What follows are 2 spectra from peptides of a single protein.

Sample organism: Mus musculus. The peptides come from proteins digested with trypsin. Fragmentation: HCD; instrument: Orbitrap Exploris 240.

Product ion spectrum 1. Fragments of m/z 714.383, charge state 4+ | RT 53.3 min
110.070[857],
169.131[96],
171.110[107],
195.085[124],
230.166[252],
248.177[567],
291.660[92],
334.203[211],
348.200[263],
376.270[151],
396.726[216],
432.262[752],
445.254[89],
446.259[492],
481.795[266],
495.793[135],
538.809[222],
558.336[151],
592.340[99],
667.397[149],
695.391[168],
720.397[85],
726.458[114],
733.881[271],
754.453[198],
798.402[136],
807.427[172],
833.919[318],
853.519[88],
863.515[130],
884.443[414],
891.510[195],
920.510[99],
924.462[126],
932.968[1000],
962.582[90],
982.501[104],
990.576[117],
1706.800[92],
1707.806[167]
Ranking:
* (+229.16)-HGGTIPVVPTAEFQDRISGASEK(+229.16) (almost certain, 99%)
Fragment assignments: y1 = 376.27, y3 = 592.34, y5 = 720.40, y6 = 807.43, y7 = 920.51, y8²⁺ = 538.81, y11²⁺ = 733.88, y12²⁺ = 798.40, y13²⁺ = 833.92, y14²⁺ = 884.44, y15²⁺ = 932.97, y16²⁺ = 982.50, b4²⁺ = 291.66, b5 = 695.39, b5²⁺ = 348.20, b6²⁺ = 396.73, b7 = 891.51, b7²⁺ = 446.26, b8 = 990.58, b8²⁺ = 495.79, y15-NH3²⁺ = 924.46, a5 = 667.40, a7 = 863.52, a8 = 962.58, imm(H) = 110.07, intact tag = 230.17

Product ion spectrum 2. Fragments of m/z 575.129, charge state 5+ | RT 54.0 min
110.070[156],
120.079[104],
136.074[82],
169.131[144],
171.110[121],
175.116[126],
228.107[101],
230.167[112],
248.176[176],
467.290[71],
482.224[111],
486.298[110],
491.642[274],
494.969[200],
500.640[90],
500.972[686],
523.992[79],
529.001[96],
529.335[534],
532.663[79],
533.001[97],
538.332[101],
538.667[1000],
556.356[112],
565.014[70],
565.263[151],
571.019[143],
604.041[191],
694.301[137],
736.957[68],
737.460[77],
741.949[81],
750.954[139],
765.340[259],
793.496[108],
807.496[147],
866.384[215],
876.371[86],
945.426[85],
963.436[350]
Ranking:
* (+229.16)-K(+229.16)FGK(+229.16)HGGTIPVVPTAEFQDR (almost certain, 99%)
Fragment assignments: y1 = 175.12, y4 = 565.26, y5 = 694.30, y6 = 765.34, y7 = 866.38, y8 = 963.44, y8²⁺ = 482.22, b7³⁺ = 467.29, b8²⁺ = 750.95, b8³⁺ = 500.97, b9²⁺ = 807.50, b9³⁺ = 538.67, b10³⁺ = 571.02, b11³⁺ = 604.04, y8-H2O = 945.43, b8-H2O²⁺ = 741.95, imm(H) = 110.07, imm(F) = 120.08, intact tag = 230.17

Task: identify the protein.
Glutamate dehydrogenase 1, mitochondrial (Glud1, P26443).

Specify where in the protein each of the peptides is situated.
KFGKHGGTIPVVPTAEFQDR (477-496), HGGTIPVVPTAEFQDRISGASEK (481-503).

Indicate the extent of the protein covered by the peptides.
Sequence coverage is 5% (27 of 558 residues).